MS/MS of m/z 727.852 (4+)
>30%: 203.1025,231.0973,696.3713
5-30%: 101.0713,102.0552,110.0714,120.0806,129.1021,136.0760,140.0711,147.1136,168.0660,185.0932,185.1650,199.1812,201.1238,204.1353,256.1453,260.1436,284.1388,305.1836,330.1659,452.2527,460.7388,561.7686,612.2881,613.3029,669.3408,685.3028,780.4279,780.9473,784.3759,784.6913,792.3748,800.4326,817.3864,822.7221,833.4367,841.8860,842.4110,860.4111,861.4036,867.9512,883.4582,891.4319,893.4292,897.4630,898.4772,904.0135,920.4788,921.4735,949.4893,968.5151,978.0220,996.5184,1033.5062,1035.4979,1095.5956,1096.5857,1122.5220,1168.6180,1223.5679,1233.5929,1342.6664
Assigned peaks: 147.1136 [y1 +K] | 204.1353 [y2 +G] | 305.1836 [y3 +T] | 452.2527 [y4 +F] | 696.3713 [y6 +PF] | 833.4367 [y7 +H] | 920.4788 [y8 +S] | 460.7388 [y8 2+] | 1035.4979 [y9 +D] | 1122.5220 [y10 +S] | 561.7686 [y10 2+] | 1223.5679 [y11 +T] | 612.2881 [y11 2+] | 792.3748 [y15 2+] | 841.8860 [y16 2+ +V] | 891.4319 [y17 2+ +V] | 1033.5062 [y19 2+ +HF] | 784.3759 [y22 3+ +GVE] | 1233.5929 [y23 2+ +D] | 822.7221 [y23 3+] | 860.4111 [y24 3+ +I] | 893.4292 [y25 3+ +V] | 231.0973 [b2 +TE] | 330.1659 [b3 +V] | 129.1021 [y1-H2O] | 203.1025 [a2] | 102.0552 [imm(E)] | 110.0714 [imm(H)] | 120.0806 [imm(F)]
Rank 1: TEVIDGVEHFVVSCGITSDSHPFFTGK, probability 0.99
Formula: C130H194N32O42S; Calculated mass: 2907.3749 Da; Backbone bonds with an ion: 18 of 26; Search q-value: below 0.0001; Taxon: Akkermansia muciniphila; Precursor neutral mass: 2907.379 Da

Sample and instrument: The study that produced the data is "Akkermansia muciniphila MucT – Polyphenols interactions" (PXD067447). The sample comes from Akkermansia muciniphila ATCC BAA-835. The sample: strain: MucT (ATCC BAA-835); material: cells; medium: basal medium; treatment: vehicle control; time: 21 h. Proteins were subjected to digestion with trypsin. Fragment spectra were generated by HCD and measured on Orbitrap Exploris 480.